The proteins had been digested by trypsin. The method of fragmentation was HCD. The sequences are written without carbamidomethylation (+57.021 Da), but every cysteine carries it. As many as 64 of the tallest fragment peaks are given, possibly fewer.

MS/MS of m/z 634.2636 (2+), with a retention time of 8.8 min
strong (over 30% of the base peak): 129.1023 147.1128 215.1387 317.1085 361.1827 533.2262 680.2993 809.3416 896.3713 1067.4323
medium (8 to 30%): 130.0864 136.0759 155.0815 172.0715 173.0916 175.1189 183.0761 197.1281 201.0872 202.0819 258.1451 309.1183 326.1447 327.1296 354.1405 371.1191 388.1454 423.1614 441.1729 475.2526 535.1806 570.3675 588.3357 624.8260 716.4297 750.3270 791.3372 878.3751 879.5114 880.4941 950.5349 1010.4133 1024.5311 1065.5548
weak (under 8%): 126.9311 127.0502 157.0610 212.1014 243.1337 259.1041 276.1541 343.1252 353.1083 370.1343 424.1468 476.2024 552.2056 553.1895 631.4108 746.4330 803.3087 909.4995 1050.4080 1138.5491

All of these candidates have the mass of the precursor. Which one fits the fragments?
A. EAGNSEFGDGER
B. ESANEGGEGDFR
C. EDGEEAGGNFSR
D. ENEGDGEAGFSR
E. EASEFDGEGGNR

Choice A (EAGNSEFGDGER). Count of matched b and y ions: 10 for A, 2 for B, 1 for C, 1 for D and 3 for E.

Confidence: high
What each peak is: 175.1189 (y1) | 361.1827 (y3) | 476.2024 (y4) | 533.2262 (y5) | 680.2993 (y6) | 809.3416 (y7) | 896.3713 (y8) | 1010.4133 (y9) | 1067.4323 (y10) | 201.0872 (b2) | 791.3372 (y7-H2O) | 1050.4080 (y10-NH3) | 183.0761 (b2-H2O) | 354.1405 (b4-H2O) | 441.1729 (b5-H2O) | 173.0916 (a2) | 172.0715 (int. GN) | 259.1041 (int. GNS)
Apparently also in the isolation window: SNDAYKLAQEK (2+, m/z 633.82): 147.1128 (y1) | 202.0819 (b2) | 276.1541 (y2) | 317.1085 (b3) | 388.1454 (b4) | 475.2526 (y4) | 588.3357 (y5) | 716.4297 (y6) | 950.5349 (y8) | 1065.5548 (y9)